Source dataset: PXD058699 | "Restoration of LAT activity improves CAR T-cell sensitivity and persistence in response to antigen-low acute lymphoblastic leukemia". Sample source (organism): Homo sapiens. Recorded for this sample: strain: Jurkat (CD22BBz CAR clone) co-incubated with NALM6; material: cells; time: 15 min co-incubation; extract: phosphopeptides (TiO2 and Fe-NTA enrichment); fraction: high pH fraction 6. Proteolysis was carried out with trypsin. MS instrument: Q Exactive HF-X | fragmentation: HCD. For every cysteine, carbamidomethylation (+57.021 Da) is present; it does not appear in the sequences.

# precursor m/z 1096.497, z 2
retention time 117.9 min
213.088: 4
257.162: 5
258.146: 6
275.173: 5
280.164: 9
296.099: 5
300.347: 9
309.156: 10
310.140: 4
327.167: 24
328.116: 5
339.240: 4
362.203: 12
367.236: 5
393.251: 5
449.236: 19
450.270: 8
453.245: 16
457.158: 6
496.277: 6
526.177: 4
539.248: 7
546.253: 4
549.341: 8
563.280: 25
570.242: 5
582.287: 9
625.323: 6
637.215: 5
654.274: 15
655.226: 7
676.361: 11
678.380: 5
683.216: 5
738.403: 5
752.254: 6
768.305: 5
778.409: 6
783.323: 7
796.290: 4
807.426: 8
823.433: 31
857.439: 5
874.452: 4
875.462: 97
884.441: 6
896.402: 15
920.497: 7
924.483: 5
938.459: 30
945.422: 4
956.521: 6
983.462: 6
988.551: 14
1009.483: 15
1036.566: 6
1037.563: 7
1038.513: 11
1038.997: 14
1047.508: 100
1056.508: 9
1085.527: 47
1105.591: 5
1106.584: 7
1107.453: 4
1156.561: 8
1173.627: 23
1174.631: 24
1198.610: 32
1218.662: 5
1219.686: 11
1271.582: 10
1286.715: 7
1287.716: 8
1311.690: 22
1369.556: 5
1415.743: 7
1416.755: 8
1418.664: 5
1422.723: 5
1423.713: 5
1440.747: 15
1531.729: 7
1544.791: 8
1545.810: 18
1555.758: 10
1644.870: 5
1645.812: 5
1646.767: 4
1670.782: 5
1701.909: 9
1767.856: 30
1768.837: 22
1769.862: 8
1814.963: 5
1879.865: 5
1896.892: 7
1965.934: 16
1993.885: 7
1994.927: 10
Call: KS[Phospho]EPDDELLFDFLNSSQK - 99%
PTMs: phosphorylation on S2
Molecular formula: C93H143N22O37P
Calculated mass: 2190.9722 Da
Bonds covered: 15 of 17
From protein: Golgin subfamily A member 5 (GOLGA5, Q8TBA6)
Position in protein: 115-132
Organism: Homo sapiens
Neutral mass: 2190.979 Da
Interpreted peaks:
  275.173 y2
  362.203 y3
  449.236 y4
  563.280 y5
  676.361 y6
  823.433 y7
  938.459 y8
  1085.527 y9
  1198.610 y10
  1311.690 y11
  1440.747 y12
  1555.758 y13
  1670.782 y14
  1767.856 y15
  884.441 y15^2
  1896.892 y16
  296.099 b2
  637.215 b5
  752.254 b6
  1107.453 b9
  1369.556 b11
  257.162 y2-18
  258.146 y2-17
  546.253 y5-17
  1422.723 y12-18
  1423.713 y12-17
  1879.865 y16-17
  1965.934 y17-98
  983.462 y17-98^2
  327.167 b3-98
  539.248 b5-98
  654.274 b6-98
  783.323 b7-98
  896.402 b8-98
  1009.483 b9-98
  1156.561 b10-98
  1271.582 b11-98
  1418.664 b12-98
  1531.729 b13-98
  1047.508 p-98^2
  213.088 internal PD
  328.116 internal PDD
  457.158 internal EPDD
  570.242 internal PDDEL